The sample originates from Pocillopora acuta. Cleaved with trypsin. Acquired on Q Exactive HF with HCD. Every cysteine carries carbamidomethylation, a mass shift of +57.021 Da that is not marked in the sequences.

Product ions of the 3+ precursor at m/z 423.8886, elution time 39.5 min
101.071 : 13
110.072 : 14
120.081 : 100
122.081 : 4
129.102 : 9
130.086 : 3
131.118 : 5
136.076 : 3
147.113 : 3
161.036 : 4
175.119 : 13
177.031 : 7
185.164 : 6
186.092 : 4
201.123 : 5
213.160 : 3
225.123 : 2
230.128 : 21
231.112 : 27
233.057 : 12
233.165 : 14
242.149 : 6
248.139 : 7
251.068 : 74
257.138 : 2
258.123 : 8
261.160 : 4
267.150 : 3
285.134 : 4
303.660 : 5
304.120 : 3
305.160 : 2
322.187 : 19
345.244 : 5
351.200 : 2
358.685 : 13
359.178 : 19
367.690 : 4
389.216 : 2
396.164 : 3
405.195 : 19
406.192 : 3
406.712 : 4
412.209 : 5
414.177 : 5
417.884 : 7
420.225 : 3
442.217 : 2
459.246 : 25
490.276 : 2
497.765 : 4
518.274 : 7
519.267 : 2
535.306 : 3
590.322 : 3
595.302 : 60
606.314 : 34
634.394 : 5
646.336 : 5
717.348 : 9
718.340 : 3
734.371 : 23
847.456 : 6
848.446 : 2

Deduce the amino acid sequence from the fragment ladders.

Converting the precursor at m/z 423.8886 (3+) to neutral mass gives 1268.644 Da.

Start at 19.018 (water plus a proton) and follow the y series from the C-terminus:
y1 175.119: +156.101 = R
y2 322.187: +147.068 = F
y3 459.246: +137.059 = H
y4 606.314: +147.068 = F
y5 734.371: +128.057 = Q
y6 847.456: +113.085 = L/I
Spacing between the final y ion and MH+: 422.20 = a gap of unknown composition

Result: <gap 422.20>LQFHFR, incomplete where a mass is shown. Leu and Ile weigh the same, so both are written L.

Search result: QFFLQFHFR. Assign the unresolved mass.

422.20 Da is QFF, whose residues add up to 422.195.
Calculated mass 1268.645 Da; observed 1268.644 Da.

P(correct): 99%
Fragment matches: a1 at 101.07, imm(H) at 110.07, imm(F) at 120.08, y1 at 175.12, y3++ at 230.13, internal FL-CO at 233.17, internal LQ at 242.15, a2 at 248.14, internal FH-CO at 257.14, b2-H2O at 258.12, internal FL at 261.16, internal FH at 285.13, y4++ at 303.66, y2-NH3 at 305.16, y2 at 322.19, y5-NH3++ at 359.18, y5++ at 367.69, internal FLQ at 389.22, b3-H2O at 405.20, precursor-H2O+++ at 417.88, y3-NH3 at 442.22, y3 at 459.25, y7++ at 497.77, b4-H2O at 518.27, y4 at 606.31, b5-H2O at 646.34, y5-NH3 at 717.35, y5 at 734.37, y6 at 847.46